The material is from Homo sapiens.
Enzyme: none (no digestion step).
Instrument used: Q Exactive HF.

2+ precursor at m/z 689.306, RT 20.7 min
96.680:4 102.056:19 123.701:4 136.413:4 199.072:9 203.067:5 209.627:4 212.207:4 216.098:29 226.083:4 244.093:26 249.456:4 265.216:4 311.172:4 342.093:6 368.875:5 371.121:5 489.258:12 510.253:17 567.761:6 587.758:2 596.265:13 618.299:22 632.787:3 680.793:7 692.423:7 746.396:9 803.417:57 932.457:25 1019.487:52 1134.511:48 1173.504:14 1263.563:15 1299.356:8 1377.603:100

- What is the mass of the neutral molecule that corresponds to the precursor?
  Result 1376.597 Da; calc: (m/z − 1.00728) × 2.

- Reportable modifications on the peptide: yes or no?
  No reportable modification.

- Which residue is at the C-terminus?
  W (tryptophan).

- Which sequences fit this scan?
  NEDSEGKEQRW (prob. 0.99)

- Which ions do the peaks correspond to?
  489.258 (y3) | 618.299 (y4) | 746.396 (y5) | 803.417 (y6) | 932.457 (y7) | 1019.487 (y8) | 510.253 (y8^2+) | 1134.511 (y9) | 567.761 (y9^2+) | 1263.563 (y10) | 244.093 (b2) | 1173.504 (b10) | 226.083 (b2-H2O) | 342.093 (b3-NH3) | 216.098 (a2) | 680.793 (precursor-NH3^2+) | 1377.603 (precursor) | 203.067 (DS internal) | 102.056 (E immonium)

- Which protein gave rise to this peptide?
  StAR-related lipid transfer protein 7, mitochondrial (STARD7, Q9NQZ5), residues 131 to 141.

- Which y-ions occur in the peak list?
  y3, y4, y5, y6, y7, y8, y9 and y10.